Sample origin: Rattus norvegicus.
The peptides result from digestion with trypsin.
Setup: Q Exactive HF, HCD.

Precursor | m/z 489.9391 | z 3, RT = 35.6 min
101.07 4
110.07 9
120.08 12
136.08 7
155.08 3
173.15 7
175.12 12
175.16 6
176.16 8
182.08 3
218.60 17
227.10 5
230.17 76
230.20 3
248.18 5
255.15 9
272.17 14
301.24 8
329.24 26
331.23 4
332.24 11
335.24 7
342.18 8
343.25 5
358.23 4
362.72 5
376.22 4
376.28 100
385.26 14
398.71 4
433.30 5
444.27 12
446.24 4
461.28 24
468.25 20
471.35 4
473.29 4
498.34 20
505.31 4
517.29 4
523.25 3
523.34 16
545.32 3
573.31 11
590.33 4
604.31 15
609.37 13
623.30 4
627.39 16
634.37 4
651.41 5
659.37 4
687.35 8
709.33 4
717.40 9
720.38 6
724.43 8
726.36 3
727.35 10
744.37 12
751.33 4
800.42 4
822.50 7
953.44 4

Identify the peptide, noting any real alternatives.
* [TMT6plex]-VDENGPELLPR - 0.99

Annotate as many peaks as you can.
175.12 = y1, 230.17 = whole tag, 255.15 = y2-NH3, 272.17 = y2, 301.24 = a1, 329.24 = b1, 362.72 = y6^2+, 385.26 = y3, 444.27 = b2, 498.34 = y4, 573.31 = b3, 609.37 = y5-H2O, 627.39 = y5, 687.35 = b4, 724.43 = y6, 726.36 = b5-H2O, 727.35 = b5-NH3, 744.37 = b5, 953.44 = b7-NH3

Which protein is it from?
Stalled ribosome sensor GCN1 (Gcn1, F1LRI5), residues 1027 to 1037; the same sequence is also encoded elsewhere (other genes: 1).

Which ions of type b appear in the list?
b1, b2, b3, b4 and b5.

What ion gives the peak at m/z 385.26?
The peak at m/z 385.26 is the ion y3, which here means the last 3 residues (LPR), charge 1+.

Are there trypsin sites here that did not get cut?
Missed sites: 0.